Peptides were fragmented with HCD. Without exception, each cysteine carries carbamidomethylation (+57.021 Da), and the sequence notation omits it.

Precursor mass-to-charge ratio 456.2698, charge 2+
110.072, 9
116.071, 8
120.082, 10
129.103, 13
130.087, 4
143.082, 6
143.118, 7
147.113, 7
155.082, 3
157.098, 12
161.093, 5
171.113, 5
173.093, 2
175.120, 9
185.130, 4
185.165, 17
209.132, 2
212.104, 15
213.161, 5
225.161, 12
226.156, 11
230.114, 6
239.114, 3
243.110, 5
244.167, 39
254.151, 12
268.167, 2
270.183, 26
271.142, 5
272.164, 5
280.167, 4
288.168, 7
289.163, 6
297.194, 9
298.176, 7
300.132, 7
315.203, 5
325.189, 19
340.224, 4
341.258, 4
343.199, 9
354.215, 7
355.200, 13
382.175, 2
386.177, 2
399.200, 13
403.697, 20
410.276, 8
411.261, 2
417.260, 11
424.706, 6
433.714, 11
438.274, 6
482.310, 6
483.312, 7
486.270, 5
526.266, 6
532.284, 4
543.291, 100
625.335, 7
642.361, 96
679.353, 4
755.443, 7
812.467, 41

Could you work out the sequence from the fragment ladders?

The 2+ precursor at m/z 456.2698 corresponds to a neutral mass of 910.525 Da.

y series, C-terminal end first, starting from the mass of water plus a proton (19.018):
y1 147.113: +128.095 = K
y2 244.167: +97.054 = P
y4 486.270: +242.103 = a mass that would fit N + Q
y5 543.291: +57.021 = G
y6 642.361: +99.070 = V
y7 755.443: +113.082 = L/I
y8 812.467: +57.024 = G
From: last y ion; to: whole peptide (MH+); difference: 99.07 = V

From the N-terminus, the b series, with one proton (1.007) as its origin:
b ion 157.098: +156.091 = a mass that would fit R, or G + V
b ion 270.183: +113.085 = L/I

These singly charged ions give only part of the sequence: VGLVG[242.103 Da]PK. Any L could be I.

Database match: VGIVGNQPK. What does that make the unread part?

- NQ: calculated 242.102, observed 242.103
Calculated mass 910.524 Da; observed 910.525 Da.

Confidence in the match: 0.99
Fragment annotation: {"y1": 147.113, "y2": 244.167, "y4": 486.270, "y5": 543.291, "y6": 642.361, "y7": 755.443, "y8": 812.467, "b2": 157.098, "b3": 270.183, "y1-NH3": 130.087, "y2-H2O": 226.156, "y3-H2O": 354.215, "y3-NH3": 355.200, "y5-NH3": 526.266, "y6-NH3": 625.335, "a2": 129.103, "int(GI-CO)": 143.118, "int(GI)": 171.113, "int(IV-CO)": 185.165, "int(IV)": 213.161, "int(NQ)": 243.110, "int(VGN)": 271.142, "int(GNQ)": 300.132, "int(VGNQ)": 399.200}